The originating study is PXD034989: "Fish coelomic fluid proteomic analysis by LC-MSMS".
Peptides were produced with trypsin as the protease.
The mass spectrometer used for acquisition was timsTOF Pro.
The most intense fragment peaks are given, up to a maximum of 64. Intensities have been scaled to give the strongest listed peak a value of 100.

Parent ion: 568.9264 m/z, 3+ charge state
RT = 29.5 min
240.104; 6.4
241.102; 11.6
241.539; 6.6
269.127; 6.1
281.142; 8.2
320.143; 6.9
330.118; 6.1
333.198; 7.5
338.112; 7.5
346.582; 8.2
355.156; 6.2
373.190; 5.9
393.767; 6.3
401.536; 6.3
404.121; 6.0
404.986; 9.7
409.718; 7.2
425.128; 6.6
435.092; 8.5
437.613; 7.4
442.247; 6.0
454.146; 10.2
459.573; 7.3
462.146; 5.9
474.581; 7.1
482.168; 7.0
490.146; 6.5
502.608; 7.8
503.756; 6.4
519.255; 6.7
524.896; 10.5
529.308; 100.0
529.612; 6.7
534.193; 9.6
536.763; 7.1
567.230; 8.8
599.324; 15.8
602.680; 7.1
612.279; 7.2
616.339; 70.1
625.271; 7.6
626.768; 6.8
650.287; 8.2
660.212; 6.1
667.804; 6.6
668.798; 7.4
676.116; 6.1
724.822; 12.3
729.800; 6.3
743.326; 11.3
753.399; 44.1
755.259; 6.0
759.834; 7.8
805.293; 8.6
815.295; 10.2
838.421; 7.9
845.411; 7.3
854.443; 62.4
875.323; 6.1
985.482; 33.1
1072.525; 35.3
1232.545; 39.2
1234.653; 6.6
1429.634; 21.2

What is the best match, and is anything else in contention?
WANTC[Carbamidomethyl]SMTHSPVSAR
Confidence: high, 99%

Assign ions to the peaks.
529.308 -> y5; 616.339 -> y6; 753.399 -> y7; 854.443 -> y8; 985.482 -> y9; 1072.525 -> y10; 536.763 -> y10++; 1232.545 -> y11; 759.834 -> y14++; 1429.634 -> y13-H2O

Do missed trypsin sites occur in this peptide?
Zero missed sites.

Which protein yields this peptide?
Cysteine-rich venom protein-like (LOC116066463, A0A8C9WVQ1, Sander lucioperca), residues 67 to 81.